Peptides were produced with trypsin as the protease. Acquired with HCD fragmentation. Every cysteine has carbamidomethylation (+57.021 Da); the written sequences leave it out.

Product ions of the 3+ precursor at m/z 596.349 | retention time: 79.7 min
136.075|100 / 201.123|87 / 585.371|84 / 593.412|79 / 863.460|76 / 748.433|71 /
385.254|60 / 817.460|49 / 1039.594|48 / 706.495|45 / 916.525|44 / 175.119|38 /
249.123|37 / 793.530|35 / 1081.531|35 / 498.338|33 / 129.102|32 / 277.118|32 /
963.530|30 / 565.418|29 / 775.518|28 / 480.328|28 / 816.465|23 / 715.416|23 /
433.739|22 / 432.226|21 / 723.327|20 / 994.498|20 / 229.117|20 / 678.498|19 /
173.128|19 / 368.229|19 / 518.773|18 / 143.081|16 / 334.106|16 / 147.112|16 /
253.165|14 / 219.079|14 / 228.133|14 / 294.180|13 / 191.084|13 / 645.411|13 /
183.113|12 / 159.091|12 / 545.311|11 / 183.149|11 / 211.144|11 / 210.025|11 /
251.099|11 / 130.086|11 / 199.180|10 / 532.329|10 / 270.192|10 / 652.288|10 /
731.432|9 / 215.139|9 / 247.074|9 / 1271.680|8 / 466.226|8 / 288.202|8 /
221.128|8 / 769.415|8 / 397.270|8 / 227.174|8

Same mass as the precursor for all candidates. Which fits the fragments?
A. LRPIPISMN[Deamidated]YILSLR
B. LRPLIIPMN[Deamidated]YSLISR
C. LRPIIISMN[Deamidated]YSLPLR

Chosen: C (LRPIIISMN[Deamidated]YSLPLR). Matched b and y ions per candidate: 4 for A, 6 for B and 16 for C.

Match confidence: very strong
What each peak is:
136.075,imm. Y
201.123,internal IS
585.371,y5
593.412,b5
863.460,y7
748.433,y6
385.254,y3
1039.594,b9
706.495,b6
175.119,y1
793.530,b7
1081.531,y9
498.338,y4
565.418,a5
775.518,b7-H2O
480.328,b4
994.498,y8
678.498,a6
173.128,internal IS-CO
368.229,y3-NH3
334.106,internal SMN[Deamidated]
253.165,b2-NH3
219.079,internal SM
191.084,internal SM-CO
183.113,internal IS-H2O
183.149,internal PI-CO
211.144,internal PI
199.180,internal II-CO
270.192,b2
247.074,internal MN[Deamidated]
1271.680,b11-H2O
288.202,y2
397.270,b7++
227.174,internal II